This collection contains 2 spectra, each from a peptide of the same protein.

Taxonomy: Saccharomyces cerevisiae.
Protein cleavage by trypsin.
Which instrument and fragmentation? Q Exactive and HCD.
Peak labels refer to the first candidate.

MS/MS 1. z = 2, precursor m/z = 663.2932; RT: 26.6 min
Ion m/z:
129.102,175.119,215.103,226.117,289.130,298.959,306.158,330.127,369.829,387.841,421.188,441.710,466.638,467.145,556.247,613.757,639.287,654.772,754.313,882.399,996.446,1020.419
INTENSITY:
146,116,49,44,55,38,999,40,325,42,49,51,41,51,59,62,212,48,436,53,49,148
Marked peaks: 175.119 is y1, 306.158 is y2, 421.188 is y3, 639.287 is y5, 754.313 is y6, 882.399 is y7, 441.710 is y7^2+, 996.446 is y8, 556.247 is y9^2+, 613.757 is y10^2+, 215.103 is b2, 330.127 is b3, 1020.419 is b9, 289.130 is y2-NH3, 654.772 is p-NH3^2+
Interpretation: VDDNKDAFDMR [99%]

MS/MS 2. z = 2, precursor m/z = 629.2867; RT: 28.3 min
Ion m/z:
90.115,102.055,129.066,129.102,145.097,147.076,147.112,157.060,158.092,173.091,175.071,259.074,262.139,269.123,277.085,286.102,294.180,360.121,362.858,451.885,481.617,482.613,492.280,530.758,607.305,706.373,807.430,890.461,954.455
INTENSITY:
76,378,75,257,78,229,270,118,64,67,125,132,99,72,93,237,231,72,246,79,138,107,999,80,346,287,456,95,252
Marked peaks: 147.112 is y1, 294.180 is y2, 492.280 is y4, 607.305 is y5, 706.373 is y6, 954.455 is y8, 175.071 is b2, 129.102 is y1-H2O, 890.461 is y8-CH4SO, 157.060 is b2-H2O, 286.102 is b3-H2O, 147.076 is a2, 259.074 is internal EM[Oxidation]-H2O, 277.085 is internal EM[Oxidation], 102.055 is immonium E
Interpretation: SSEM[Oxidation]TVDPTFK [99%]

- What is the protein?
  N-terminal acetyltransferase B complex catalytic subunit NAT3 (NAT3, Q06504).

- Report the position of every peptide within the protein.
  SSEMTVDPTFK (46-56), VDDNKDAFDMR (158-168).

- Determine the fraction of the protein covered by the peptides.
  22 of 195 residues, which is 11%.